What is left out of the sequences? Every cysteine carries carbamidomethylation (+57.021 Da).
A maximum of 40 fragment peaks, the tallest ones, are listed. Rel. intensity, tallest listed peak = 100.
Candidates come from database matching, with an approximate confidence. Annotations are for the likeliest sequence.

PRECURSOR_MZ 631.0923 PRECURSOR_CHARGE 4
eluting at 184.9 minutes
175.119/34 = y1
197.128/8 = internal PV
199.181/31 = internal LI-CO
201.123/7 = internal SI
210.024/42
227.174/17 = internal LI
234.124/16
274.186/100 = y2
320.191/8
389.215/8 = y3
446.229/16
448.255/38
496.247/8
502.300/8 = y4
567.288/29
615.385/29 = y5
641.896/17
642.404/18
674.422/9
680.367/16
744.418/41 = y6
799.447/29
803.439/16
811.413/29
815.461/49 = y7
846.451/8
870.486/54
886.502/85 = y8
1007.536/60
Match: EHKPVVMALNTQSSIAAELIDVR
Confidence: strong, 90%
PTMs: none
Protein match: Aldolase (B8W72_05630, A0A1Y3LNS3)
Residues: 374-396
Neutral mass: 2520.340 Da
Stretches of unproven order: E1-I15

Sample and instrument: The sample derives from Pseudomonas putida KT2440. The sample: strain: PaW85 (KT2440 isogenic); material: whole cells; genotype: rluA deletion; medium: M9 glucose + casamino acids; time: mid-log phase. The peptides come from proteins digested with trypsin. Spectra from LTQ Orbitrap XL.